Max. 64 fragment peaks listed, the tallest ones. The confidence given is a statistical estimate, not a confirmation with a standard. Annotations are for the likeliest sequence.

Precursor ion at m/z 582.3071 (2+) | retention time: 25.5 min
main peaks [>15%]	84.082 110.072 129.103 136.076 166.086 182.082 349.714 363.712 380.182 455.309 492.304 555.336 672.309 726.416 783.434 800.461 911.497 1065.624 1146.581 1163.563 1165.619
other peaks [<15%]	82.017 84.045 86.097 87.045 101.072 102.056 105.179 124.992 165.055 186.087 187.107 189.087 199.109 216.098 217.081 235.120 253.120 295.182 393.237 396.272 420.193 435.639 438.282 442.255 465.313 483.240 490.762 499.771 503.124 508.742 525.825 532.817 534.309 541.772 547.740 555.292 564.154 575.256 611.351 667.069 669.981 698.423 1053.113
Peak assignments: {"911.50": "b8", "492.30": "b4", "783.43": "b7", "726.42": "b6", "672.31": "y6", "110.07": "imm(H)", "363.71": "b6++", "166.09": "y1", "490.76": "b9-H2O++", "698.42": "a6", "575.26": "y5", "393.24": "b3", "499.77": "b9++", "253.12": "y2", "295.18": "b5++", "420.19": "y4-H2O", "101.07": "imm(Q)", "84.05": "imm(Q-NH3)"}
Peptide matches:
1. HRVVPHGQSF [confident, 99%]
Modified residues: none
Molecular formula: C52H78N18O13
Bonds covered: 7 of 9
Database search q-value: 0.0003
Measured neutral mass: 1162.600 Da
Residues whose order the peaks leave open: H1-V3

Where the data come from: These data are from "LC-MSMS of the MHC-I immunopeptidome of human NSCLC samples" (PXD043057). Species of origin: Homo sapiens. Conditions of this sample: material: lung tumor tissue; clinical group: non-small cell lung carcinoma; extract: MHC class I immunoprecipitation (W6/32), eluted peptides. Prep note: protease digestion skipped. MS used: orbitrap.